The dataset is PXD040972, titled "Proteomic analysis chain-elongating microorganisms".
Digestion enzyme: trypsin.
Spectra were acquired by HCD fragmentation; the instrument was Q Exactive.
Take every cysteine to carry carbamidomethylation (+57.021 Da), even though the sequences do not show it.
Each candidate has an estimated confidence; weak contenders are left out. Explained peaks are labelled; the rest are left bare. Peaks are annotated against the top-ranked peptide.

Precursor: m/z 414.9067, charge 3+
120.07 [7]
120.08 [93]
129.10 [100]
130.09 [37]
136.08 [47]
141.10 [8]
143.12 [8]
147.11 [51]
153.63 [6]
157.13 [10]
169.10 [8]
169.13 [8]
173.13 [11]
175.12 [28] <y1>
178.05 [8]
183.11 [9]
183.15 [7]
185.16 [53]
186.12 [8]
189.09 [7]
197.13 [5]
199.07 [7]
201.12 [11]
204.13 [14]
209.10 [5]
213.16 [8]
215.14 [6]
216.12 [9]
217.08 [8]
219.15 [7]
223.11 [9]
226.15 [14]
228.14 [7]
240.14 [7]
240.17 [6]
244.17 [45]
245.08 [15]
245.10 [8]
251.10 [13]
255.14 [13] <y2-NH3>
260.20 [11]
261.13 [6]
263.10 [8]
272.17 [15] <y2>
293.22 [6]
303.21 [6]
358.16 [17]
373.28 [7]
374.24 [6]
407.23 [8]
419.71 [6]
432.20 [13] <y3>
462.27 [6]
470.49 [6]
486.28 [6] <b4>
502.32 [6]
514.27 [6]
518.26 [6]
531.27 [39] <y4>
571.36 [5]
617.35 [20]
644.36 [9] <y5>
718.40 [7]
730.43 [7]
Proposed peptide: IKPM[Oxidation]IIVCPR
ID confidence: probable
Close rivals: none close
Precursor error: -0.4 ppm
Share of listed intensity explained: 13%